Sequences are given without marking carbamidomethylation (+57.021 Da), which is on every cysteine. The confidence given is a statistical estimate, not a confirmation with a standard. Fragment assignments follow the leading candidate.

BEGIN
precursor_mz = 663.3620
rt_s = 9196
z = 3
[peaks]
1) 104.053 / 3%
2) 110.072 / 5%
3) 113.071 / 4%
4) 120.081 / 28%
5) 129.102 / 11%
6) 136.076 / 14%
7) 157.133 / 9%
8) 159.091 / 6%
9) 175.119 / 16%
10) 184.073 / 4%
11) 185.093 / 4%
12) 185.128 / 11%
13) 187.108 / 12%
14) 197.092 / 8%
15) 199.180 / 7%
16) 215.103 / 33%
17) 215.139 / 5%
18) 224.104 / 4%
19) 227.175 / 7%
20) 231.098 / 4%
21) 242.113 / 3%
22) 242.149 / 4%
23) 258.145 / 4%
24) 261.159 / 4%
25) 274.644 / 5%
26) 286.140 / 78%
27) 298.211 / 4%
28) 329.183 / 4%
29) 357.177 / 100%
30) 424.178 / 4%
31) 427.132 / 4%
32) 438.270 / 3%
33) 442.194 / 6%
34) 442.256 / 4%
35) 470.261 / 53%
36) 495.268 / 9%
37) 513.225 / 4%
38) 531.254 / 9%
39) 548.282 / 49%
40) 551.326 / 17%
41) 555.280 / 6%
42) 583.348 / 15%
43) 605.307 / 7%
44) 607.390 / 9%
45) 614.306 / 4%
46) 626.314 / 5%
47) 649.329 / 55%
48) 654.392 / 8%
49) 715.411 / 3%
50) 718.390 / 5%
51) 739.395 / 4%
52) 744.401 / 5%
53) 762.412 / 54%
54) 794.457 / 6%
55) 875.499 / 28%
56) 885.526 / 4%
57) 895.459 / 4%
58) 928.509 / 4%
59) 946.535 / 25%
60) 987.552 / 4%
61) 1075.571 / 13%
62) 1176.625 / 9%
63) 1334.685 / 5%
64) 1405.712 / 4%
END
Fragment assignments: immonium F 120.081; internal-AL-CO 157.133; y1 175.119; internal-AL 185.128; a2 187.108; b2-H2O 197.092; internal-LL-CO 199.180; b2 215.103; internal-LT 215.139; internal-LL 227.175; internal-TE 231.098; internal-VAA 242.149; a3 258.145; y4++ 274.644; b3 286.140; internal-ALL 298.211; a4 329.183; b4 357.177; b5 470.261; y4-NH3 531.254; y4 548.282; b6 583.348; y5 649.329; y6-H2O 744.401; y6 762.412; y7 875.499; y8 946.535; y9 1075.571; y10 1176.625; y12 1334.685
Sequence: (fo)-SVAALLAGTTEAILTPFER
Chance of being right: 90%
Could also be: none
Modified residues: formylation on the N-terminus
Elemental formula: C89H146N22O29
Theoretical neutral mass: 1987.0626 Da
Mass error: +0.8 ppm
Intensity explained: 78%
Order not shown by the fragments: S1-V2, G8-T9, P16-E18

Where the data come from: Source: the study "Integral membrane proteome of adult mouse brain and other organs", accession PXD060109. Sample source (organism): Mus musculus. Sample conditions: genotype: wild type; material: kidney; extract: integral membrane fraction (carbonate-extracted); time: adult. The peptides result from digestion with trypsin.